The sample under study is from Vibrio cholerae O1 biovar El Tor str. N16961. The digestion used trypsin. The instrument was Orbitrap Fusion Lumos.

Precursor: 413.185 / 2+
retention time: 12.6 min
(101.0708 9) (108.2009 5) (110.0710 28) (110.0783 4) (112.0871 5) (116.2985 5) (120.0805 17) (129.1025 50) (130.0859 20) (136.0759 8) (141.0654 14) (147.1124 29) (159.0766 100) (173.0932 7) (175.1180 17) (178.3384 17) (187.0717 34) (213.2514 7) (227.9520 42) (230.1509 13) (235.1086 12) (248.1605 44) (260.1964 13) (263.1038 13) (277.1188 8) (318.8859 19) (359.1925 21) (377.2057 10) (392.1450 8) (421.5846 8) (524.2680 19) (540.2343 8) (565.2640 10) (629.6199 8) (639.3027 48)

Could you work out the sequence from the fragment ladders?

The 2+ precursor at m/z 413.185 corresponds to a neutral mass of 824.355 Da.

Take water plus a proton (19.018) as the start and read the y series from the C-terminus:
y1 147.1124: +128.0946 = K
y2 248.1605: +101.0481 = T
y3 377.2057: +129.0452 = E
y4 524.2680: +147.0623 = F
y5 639.3027: +115.0347 = D
Difference between MH+ and the last y ion: 186.06 = a gap that fits W, or A + D, or E + G (order open)

Together the steps give [186.06 Da]DFETK, with each open stretch written as its mass.

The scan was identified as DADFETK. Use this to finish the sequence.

DA accounts for the 186.06 gap (calc. 186.064).
Its calculated mass is 824.355 Da, and the precursor gives 824.355.

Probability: 99%
Identified fragments:
159.0766	a2+
129.1025	y1-H2O+
639.3027	y5+
248.1605	y2+
187.0717	b2+
147.1124	y1+
359.1925	y3-H2O+
130.0859	y1-NH3+
524.2680	y4+
120.0805	imm. F
263.1038	int. DF
230.1509	y2-H2O+
235.1086	int. DF-CO
377.2057	y3+
277.1188	int. FE
392.1450	int. DFE